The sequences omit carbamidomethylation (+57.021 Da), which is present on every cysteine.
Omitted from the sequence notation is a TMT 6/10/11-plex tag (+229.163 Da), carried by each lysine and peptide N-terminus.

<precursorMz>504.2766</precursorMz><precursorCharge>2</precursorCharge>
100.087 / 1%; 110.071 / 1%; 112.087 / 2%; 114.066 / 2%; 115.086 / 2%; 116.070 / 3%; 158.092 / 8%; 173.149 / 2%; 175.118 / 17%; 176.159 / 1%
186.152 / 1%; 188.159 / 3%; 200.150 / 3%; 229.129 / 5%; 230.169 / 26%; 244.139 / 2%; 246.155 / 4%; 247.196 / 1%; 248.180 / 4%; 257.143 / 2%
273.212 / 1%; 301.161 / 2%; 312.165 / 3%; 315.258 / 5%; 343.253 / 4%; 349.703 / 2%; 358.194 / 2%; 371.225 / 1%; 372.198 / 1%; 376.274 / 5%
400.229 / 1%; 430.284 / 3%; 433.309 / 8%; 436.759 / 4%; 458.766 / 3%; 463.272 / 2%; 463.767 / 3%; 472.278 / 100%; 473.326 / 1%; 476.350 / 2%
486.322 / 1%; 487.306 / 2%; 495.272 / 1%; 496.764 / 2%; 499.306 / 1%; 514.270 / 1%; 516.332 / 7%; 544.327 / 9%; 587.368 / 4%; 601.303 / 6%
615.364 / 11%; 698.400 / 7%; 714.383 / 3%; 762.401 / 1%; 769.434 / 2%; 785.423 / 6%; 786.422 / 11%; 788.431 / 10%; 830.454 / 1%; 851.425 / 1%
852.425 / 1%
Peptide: LSNAM[Oxidation]AR (confidence 0.99)
Bonds covered: 6 of 6
Protein match: G protein pathway suppressor 2 (Gps2, Q921N8)
Observed mass: 1006.539 Da
Residues whose order the peaks leave open: none
Assignments:
* 112.087 = immonium R-NH3
* 158.092 = y1-NH3
* 175.118 = y1
* 229.129 = y2-NH3
* 230.169 = cleaved tag
* 246.155 = y2
* 315.258 = a1
* 343.253 = b1
* 400.229 = y4-CH4SO
* 430.284 = b2
* 472.278 = prec-CH4SO(2+)
* 495.272 = prec-H2O(2+)
* 514.270 = y5-CH4SO
* 516.332 = a3
* 544.327 = b3
* 587.368 = a4
* 601.303 = y6-CH4SO
* 615.364 = b4
* 698.400 = b5-CH4SO
* 762.401 = b5
* 769.434 = b6-CH4SO

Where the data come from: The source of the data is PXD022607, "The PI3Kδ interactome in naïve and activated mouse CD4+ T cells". The origin of the sample is Mus musculus. Experimental condition: material: CD4+ T cell blasts; extract: streptavidin affinity purification; mixed: p110δ-AviTag vs control pull-down, unstimulated vs TCR-stimulated. Proteins were subjected to digestion with trypsin. Note that the data were acquired on Q Exactive Plus with HCD fragmentation.